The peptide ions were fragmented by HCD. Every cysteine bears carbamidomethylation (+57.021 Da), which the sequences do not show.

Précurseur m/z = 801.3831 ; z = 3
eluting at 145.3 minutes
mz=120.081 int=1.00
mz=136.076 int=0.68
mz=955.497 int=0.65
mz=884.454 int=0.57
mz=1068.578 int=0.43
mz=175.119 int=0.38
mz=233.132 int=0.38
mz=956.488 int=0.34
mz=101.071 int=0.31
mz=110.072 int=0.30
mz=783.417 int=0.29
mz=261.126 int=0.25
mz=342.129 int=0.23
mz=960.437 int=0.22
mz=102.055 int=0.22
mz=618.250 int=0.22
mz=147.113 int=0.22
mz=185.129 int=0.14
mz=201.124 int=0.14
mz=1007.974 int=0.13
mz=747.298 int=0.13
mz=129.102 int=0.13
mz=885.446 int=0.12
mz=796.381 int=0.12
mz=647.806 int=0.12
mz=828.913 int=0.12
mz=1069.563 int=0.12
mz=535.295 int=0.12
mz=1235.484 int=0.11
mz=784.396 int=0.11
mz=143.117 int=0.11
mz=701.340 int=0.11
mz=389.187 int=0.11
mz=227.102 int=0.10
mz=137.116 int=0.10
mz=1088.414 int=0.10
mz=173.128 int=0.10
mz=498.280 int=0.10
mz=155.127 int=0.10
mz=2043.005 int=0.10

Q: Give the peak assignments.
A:
mz,ion
175.119,y1
498.280,y4
783.417,y7
884.454,y8
955.497,y9
1068.578,y10
261.126,b2
389.187,b3
618.250,b5
747.298,b6
1088.414,b9
1235.484,b10
233.132,a2
185.129,internal-IA
227.102,internal-EP
342.129,internal-DEP
101.071,immonium Q
102.055,immonium E
110.072,immonium H
120.081,immonium F

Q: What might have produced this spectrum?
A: M[+15.9949]LQNDEPEDFVIATGEVHSVR
Est. probability: 0.99
Other contenders: nothing close

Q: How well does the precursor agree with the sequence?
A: The error is +2.3 ppm relative to the theoretical m/z of 801.3813.